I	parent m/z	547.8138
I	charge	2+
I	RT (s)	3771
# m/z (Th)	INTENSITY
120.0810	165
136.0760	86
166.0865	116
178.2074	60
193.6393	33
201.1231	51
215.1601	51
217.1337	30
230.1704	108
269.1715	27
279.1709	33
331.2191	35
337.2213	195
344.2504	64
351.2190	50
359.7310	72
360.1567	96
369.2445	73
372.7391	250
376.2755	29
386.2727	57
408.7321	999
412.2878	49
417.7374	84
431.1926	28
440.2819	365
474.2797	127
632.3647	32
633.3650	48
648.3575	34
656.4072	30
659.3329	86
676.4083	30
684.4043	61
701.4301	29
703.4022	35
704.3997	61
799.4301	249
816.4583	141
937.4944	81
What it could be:
* [TMT6plex]-RAPFDLF: 0.90
Modified residues: a TMT 6/10/11-plex tag on the N-terminus | Chemical formula: C50[13C]4H80N11[15N]O12 | Monoisotopic mass: 1093.6123 Da | Precursor mass error: +0.7 ppm | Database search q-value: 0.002 | Precursor neutral mass: 1093.613 Da | Peptide ends: one end was not made by the enzyme | Stretches of unproven order: A2-F4
Peak assignments: 408.7321 -> b5^2+; 440.2819 -> b2-NH3; 799.4301 -> b5-NH3; 120.0810 -> imm. F; 816.4583 -> b5; 166.0865 -> y1; 230.1704 -> cleaved tag; 360.1567 -> internal PFD; 684.4043 -> b4-NH3; 386.2727 -> b1; 351.2190 -> b4^2+; 279.1709 -> y2; 701.4301 -> b4; 431.1926 -> internal APFD

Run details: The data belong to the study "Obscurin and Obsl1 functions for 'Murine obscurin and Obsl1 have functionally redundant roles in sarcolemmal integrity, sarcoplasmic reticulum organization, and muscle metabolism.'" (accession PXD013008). Sampled organism(s): Mus musculus. Conditions of this sample: run type: fraction series; material: soleus muscle. The digesting enzyme was trypsin. The measurements used LTQ Orbitrap Elite as the mass spectrometer and HCD for fragmentation.